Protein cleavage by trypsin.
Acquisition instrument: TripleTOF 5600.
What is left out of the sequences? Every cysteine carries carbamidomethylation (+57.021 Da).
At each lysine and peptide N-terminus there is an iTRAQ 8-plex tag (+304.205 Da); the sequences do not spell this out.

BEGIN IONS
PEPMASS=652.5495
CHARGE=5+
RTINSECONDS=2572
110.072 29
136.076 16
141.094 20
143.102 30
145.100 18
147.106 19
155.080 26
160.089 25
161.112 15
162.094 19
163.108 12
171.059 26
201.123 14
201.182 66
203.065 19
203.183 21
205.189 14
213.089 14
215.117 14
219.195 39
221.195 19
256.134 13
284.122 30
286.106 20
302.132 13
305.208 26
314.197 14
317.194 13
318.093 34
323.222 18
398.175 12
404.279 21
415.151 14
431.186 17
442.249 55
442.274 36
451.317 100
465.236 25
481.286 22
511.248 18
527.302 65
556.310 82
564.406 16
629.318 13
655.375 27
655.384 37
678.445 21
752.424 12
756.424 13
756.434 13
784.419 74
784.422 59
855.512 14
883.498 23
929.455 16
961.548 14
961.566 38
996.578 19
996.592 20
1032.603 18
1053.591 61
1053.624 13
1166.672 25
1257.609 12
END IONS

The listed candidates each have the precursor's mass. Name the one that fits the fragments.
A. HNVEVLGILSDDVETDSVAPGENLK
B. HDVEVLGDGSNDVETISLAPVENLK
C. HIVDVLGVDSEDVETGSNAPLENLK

Choice A (HNVEVLGILSDDVETDSVAPGENLK). Matched b and y ions by option: 16 for A, 4 for B and 4 for C.

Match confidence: secure
Explained peaks:
ion	m/z
immonium H	110.072
internal PG	155.080
internal LS	201.123
internal SD	203.065
internal PGE	284.122
internal DSV	302.132
internal SDD	318.093
b_5^2+	442.249
b_1	442.274
y_1	451.317
y_6^2+	481.286
internal PGENL	511.248
b_7^2+	527.302
b_2	556.310
y_2	564.406
b_3	655.384
y_3	678.445
a_4	756.434
b_4	784.422
b_5	883.498
y_6	961.566
b_6	996.578
y_7	1032.603
b_7	1053.591
b_8	1166.672